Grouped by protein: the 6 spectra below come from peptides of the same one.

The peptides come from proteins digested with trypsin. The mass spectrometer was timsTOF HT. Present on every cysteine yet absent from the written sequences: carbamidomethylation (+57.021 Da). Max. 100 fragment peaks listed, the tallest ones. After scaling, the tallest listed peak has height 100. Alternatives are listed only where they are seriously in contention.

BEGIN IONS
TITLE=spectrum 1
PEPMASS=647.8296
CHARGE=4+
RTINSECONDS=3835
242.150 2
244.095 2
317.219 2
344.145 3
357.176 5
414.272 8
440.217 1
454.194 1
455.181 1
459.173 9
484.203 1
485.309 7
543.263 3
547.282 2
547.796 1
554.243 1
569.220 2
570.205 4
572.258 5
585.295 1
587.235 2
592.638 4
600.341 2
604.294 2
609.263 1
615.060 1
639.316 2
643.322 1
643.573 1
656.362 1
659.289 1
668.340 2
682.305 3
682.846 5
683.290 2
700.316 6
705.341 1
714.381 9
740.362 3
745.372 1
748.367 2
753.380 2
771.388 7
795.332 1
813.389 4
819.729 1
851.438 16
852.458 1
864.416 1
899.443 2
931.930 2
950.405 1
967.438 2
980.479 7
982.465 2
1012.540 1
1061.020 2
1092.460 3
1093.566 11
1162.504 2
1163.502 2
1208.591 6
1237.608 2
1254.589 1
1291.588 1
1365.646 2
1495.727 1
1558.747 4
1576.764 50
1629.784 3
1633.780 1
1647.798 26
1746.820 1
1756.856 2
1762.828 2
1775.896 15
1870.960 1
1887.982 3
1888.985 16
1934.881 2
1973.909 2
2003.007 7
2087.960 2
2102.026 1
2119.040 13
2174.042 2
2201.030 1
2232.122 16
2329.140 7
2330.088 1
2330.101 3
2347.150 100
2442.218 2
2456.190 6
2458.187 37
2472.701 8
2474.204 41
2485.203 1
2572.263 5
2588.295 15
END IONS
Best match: LQDLDDIKAPDGVDIEHNDAPGLK
Conf.: 0.99
Close rivals: none close
Assignments: 2347.150 y22, 1576.764 y15, 2458.187 y23-NH3, 1647.798 y16, 2232.122 y21, 851.438 y8, 1888.985 y18, 1775.896 y17, 2588.295 p, 2119.040 y20, 1093.566 y10, 459.173 internal DLDD, 714.381 y7, 414.272 y4, 980.479 y9, 485.309 y5, 700.316 b6, 1208.591 y11, 682.846 y13++, 357.176 b3, 1558.747 y15-H2O, 592.638 y17+++, 813.389 b7, 2330.101 y22-NH3, 740.362 y14++, 1629.784 y16-H2O, 682.305 b6-H2O, 344.145 internal DLD, 683.290 b6-NH3, 242.150 b2, 748.367 b14++, 600.341 y6, 604.294 b11-NH3++, 244.095 internal QD, 547.282 y10++, 317.219 y3, 643.573 p-NH3++++, 1012.540 b9, 2102.026 y20-NH3, 1495.727 b14, 585.295 b5, 643.322 p-H2O++++, 1870.960 y18-H2O, 484.203 internal PDGVD

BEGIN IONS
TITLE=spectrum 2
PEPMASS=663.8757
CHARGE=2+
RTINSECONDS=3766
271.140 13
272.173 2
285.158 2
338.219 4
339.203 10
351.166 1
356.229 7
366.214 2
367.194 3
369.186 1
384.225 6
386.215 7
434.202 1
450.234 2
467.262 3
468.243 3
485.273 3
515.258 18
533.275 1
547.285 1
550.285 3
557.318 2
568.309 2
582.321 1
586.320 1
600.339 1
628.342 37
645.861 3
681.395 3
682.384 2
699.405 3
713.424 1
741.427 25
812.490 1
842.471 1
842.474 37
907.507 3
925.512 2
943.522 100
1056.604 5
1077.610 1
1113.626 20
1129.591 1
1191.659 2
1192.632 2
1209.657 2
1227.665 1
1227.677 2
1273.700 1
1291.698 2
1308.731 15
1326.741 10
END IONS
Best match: VNGITTLIENPR
Conf.: 0.99
Close rivals: none close
Assignments: 943.522 y8, 842.474 y7, 628.342 y5, 741.427 y6, 1113.626 y10, 515.258 y4, 271.140 b3, 1326.741 p, 356.229 a4, 386.215 y3, 384.225 b4, 1056.604 y9, 681.395 b7-H2O, 468.243 b5-NH3, 485.273 b5, 467.262 b5-H2O, 699.405 b7, 367.194 b4-NH3, 568.309 b6-H2O, 272.173 y2, 1209.657 y11-H2O, 366.214 b4-H2O, 285.158 internal NGI, 925.512 y8-H2O, 682.384 b7-NH3, 557.318 y10++, 1227.665 y11, 586.320 b6, 369.186 y3-NH3, 812.490 b8

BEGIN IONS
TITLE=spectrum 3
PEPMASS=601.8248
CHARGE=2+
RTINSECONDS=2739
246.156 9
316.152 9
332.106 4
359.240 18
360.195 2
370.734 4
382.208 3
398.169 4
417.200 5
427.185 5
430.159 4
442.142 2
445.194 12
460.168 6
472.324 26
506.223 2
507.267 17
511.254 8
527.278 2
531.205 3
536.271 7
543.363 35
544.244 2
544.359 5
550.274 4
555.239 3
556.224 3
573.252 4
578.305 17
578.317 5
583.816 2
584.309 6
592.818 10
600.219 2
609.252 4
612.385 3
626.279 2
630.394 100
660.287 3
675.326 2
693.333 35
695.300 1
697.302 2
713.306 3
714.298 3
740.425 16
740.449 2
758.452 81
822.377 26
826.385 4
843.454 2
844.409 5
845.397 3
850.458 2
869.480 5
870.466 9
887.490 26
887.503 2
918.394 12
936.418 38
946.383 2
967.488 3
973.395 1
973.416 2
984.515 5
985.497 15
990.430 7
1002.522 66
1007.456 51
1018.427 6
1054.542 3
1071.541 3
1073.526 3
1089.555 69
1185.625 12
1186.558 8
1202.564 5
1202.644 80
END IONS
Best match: LSDEQSALIAR
Conf.: 0.99
Close rivals: none close
Assignments: 630.394 y6, 758.452 y7, 1202.644 p, 1089.555 y10, 1002.522 y9, 543.363 y5, 887.490 y8, 472.324 y4, 359.240 y3, 985.497 y9-NH3, 445.194 b4, 592.818 p-H2O++, 870.466 y8-NH3, 246.156 y2, 316.152 b3, 536.271 y10-H2O++, 460.168 internal SDEQ, 844.409 b8, 984.515 y9-H2O, 427.185 b4-H2O, 417.200 a4, 869.480 y8-H2O, 573.252 b5, 332.106 internal SDE, 826.385 b8-H2O, 1071.541 y10-H2O, 556.224 b5-NH3, 612.385 y6-H2O, 713.306 b7-H2O, 714.298 b7-NH3, 555.239 b5-H2O, 660.287 b6, 740.449 y7-H2O

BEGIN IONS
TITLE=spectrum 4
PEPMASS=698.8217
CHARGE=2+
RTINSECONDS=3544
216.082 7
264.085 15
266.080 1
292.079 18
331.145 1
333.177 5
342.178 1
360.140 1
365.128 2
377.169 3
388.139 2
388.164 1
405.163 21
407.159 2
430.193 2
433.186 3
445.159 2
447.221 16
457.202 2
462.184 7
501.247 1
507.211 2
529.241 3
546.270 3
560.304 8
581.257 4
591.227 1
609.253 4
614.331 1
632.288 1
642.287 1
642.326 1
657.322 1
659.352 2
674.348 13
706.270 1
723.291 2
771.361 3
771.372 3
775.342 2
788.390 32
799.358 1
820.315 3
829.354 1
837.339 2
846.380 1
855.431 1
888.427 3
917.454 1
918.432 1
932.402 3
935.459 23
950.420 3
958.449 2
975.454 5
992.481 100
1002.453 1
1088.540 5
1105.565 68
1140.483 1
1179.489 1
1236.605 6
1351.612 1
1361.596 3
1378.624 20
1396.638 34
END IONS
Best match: CMLGFNNINDAK
Conf.: 0.99
Close rivals: none close
Assignments: 992.481 y9, 1105.565 y10, 1396.638 p, 788.390 y7, 935.459 y8, 405.163 b3, 292.079 b2, 447.221 y4, 264.085 a2, 674.348 y6, 560.304 y5, 462.184 b4, 1236.605 y11, 1088.540 y10-NH3, 333.177 y3, 975.454 y9-NH3, 581.257 a5, 609.253 b5, 377.169 a3, 433.186 internal GFNN, 950.420 b8, 820.315 b7-NH3, 771.361 y7-NH3, 723.291 b6, 430.193 y4-NH3, 837.339 b7, 457.202 internal NIND, 706.270 b6-NH3, 918.432 y8-NH3, 657.322 y6-NH3, 1179.489 b10, 917.454 y8-H2O, 342.178 internal NNI

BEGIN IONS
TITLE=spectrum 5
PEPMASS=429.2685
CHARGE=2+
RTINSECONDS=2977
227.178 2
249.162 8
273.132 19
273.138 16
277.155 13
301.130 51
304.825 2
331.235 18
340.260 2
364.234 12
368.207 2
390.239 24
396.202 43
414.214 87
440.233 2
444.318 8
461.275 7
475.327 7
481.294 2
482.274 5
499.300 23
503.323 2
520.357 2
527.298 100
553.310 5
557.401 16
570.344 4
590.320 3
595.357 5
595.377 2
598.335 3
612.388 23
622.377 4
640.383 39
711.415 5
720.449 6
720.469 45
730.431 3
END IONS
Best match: HYLLLAK
Conf.: 0.99
Close rivals: none close
Assignments: 527.298 b4, 414.214 b3, 301.130 b2, 720.469 y6, 396.202 b3-H2O, 640.383 b5, 390.239 internal YLL, 612.388 a5, 499.300 a4, 273.132 a2, 331.235 y3, 557.401 y5, 277.155 internal YL, 444.318 y4, 249.162 internal YL-CO, 711.415 b6, 622.377 b5-H2O, 503.323 internal YLLL, 340.260 internal LLL

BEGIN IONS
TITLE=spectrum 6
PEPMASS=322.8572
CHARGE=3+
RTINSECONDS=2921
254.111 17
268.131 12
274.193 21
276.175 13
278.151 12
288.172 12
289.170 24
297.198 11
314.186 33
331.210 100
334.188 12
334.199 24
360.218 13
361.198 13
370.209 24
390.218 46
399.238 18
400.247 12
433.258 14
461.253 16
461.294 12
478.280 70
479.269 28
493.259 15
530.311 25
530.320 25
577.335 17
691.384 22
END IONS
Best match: FKNVFGVR
Conf.: 0.95
Close rivals: none close
Assignments: 331.210 y3, 478.280 y4, 390.218 b3, 314.186 y3-NH3, 691.384 y6, 577.335 y5, 461.253 y4-NH3, 276.175 b2

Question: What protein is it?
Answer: Uncharacterized protein (A0A6M4B9T0, Pseudomonas phage).

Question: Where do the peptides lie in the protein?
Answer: LSDEQSALIAR (148-158), FKNVFGVR (175-182), HYLLLAK (418-424), LQDLDDIKAPDGVDIEHNDAPGLK (582-605), VNGITTLIENPR (639-650), CMLGFNNINDAK (713-724).

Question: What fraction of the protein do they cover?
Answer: Covered residues: 74/765 (10%).